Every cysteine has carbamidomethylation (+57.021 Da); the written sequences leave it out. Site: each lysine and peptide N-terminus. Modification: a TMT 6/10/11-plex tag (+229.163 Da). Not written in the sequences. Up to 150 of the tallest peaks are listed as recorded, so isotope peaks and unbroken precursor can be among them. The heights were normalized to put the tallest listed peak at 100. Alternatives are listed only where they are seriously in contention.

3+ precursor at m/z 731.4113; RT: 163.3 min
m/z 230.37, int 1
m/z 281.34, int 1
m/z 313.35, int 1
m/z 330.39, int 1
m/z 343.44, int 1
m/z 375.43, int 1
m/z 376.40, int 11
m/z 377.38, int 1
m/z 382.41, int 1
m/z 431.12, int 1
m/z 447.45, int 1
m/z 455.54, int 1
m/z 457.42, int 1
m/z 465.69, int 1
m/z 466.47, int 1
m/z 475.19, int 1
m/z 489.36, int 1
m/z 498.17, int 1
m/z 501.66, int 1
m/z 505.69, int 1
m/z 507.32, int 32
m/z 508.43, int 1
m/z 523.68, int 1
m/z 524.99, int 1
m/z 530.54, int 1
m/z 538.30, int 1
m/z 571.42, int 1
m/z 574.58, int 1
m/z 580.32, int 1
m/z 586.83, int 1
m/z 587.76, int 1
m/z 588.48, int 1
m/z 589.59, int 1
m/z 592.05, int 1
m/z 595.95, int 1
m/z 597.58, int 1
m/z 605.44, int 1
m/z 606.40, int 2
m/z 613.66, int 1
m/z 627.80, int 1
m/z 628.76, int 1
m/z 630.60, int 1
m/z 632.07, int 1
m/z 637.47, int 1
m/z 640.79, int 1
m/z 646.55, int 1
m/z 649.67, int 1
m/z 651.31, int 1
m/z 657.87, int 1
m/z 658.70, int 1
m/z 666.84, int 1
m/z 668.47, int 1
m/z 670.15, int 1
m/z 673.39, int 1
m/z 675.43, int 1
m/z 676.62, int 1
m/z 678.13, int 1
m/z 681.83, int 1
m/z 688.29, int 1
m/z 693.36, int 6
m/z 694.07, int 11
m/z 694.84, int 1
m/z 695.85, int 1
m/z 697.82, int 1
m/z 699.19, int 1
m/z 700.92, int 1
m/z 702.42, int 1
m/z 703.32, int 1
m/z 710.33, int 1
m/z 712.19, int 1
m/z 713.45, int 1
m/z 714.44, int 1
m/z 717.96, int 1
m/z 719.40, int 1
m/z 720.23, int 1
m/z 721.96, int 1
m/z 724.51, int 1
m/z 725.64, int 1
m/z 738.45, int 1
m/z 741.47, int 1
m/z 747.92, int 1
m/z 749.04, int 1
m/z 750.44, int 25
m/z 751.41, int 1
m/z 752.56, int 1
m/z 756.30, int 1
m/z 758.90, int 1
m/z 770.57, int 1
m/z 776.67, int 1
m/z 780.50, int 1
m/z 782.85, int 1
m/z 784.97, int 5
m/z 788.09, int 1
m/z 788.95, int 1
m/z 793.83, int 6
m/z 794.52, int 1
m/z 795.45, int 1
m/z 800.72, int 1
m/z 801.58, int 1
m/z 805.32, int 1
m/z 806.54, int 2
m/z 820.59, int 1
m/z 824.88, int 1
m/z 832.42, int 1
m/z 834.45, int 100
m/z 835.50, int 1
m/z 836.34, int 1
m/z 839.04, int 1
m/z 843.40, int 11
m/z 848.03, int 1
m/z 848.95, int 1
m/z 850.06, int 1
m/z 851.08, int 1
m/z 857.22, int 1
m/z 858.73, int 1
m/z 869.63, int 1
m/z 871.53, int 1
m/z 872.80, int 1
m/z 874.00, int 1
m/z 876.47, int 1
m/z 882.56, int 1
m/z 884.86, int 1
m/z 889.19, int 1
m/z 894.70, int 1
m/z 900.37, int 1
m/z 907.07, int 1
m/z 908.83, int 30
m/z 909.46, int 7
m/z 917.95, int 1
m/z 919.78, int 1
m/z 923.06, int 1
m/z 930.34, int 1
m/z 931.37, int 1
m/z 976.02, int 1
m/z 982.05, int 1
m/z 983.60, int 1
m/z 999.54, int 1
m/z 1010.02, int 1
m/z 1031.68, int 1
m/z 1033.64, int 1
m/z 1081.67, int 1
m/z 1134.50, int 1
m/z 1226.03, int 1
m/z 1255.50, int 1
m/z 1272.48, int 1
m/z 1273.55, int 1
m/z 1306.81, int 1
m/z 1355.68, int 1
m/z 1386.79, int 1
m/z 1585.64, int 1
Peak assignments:
376.40 y1
507.32 y2
693.36 y4
806.54 y5
694.07 b10^2+
750.44 b11^2+
793.83 b12^2+
843.40 b13^2+
908.83 b14^2+
784.97 b12-H2O^2+
834.45 b13-H2O^2+
377.38 y1 isotope
508.43 y2 isotope
Top candidate: DEITEITQNLISVMK [very likely, 90%]
Formula: C90[13C]8H168N20[15N]2O31S
Theoretical neutral mass: 2191.2176 Da
Mass error: -2.5 ppm
Explained intensity: 84%
Bond coverage: 5 of 14
Protein match: Dynein axonemal heavy chain 8 (DNAH8, A0A671YVZ2)
Species: Sparus aurata
Observed mass: 2191.212 Da
Order not shown by the fragments: D1-L10

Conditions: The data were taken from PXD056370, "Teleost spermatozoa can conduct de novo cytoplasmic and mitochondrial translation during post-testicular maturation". Sample species: Sparus aurata. Protease: trypsin. Dissociation method: CID. Fragment tolerance: 0.5 m/z.